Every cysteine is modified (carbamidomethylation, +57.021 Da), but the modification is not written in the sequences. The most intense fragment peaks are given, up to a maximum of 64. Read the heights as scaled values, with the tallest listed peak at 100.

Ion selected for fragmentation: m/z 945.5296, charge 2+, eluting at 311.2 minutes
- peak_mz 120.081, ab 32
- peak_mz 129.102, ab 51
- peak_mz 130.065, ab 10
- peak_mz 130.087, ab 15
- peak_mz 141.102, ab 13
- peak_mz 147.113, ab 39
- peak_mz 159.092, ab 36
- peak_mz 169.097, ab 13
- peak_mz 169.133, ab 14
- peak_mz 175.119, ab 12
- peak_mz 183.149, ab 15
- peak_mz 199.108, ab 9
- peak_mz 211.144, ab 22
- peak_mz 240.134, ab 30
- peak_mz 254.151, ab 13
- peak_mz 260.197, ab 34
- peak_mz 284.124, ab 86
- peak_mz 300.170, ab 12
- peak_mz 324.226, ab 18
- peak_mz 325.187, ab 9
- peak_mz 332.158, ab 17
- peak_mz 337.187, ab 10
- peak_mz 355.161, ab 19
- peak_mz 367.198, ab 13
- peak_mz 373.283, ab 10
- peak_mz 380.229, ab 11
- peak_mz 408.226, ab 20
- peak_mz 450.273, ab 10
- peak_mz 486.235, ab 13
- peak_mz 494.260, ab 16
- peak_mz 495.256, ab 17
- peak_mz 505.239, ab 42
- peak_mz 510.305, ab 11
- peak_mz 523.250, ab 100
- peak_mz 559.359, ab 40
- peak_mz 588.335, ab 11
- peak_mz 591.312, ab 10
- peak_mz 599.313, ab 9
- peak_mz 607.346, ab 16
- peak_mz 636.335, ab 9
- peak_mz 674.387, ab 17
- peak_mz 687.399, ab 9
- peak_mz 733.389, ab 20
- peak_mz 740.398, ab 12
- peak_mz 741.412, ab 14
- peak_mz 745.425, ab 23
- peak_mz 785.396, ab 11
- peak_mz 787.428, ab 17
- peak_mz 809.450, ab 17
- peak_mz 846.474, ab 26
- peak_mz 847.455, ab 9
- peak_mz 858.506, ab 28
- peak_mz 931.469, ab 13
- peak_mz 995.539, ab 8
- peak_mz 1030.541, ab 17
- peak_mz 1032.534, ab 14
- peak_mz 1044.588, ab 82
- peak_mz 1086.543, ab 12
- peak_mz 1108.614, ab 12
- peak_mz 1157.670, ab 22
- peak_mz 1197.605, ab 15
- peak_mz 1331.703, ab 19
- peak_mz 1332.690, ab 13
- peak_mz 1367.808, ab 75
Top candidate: (pyro)-QKPADPLIWLADWLLK
Confidence: 99%
Mods: cyclisation to pyroglutamate on the N-terminus
Chemical formula: C93H140N20O22
Calculated monoisotopic mass: 1889.0451 Da
Bonds covered: 13 of 15
Species: Homo sapiens
Measured neutral mass: 1889.045 Da
Labelled peaks: 129.102: y1-H2O, 130.087: y1-NH3, 141.102: int PA-CO, 147.113: y1, 159.092: immonium W, 169.097: int PA, 183.149: int PL-CO, 211.144: int PL, 240.134: b2, 260.197: y2, 284.124: int PAD, 300.170: int IW, 324.226: int PLI, 337.187: b3, 373.283: y3, 380.229: a4, 408.226: b4, 486.235: int WLAD, 494.260: int PADPL, 495.256: a5, 505.239: b5-H2O, 510.305: int PLIW, 523.250: b5, 559.359: y4, 607.346: int PADPLI, 674.387: y5, 733.389: b7, 745.425: y6, 846.474: b8, 858.506: y7, 1044.588: y8, 1157.670: y9, 1331.703: b12, 1367.808: y11

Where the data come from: Sampled organism(s): Homo sapiens. The peptides result from digestion with trypsin. The spectra were recorded with HCD fragmentation.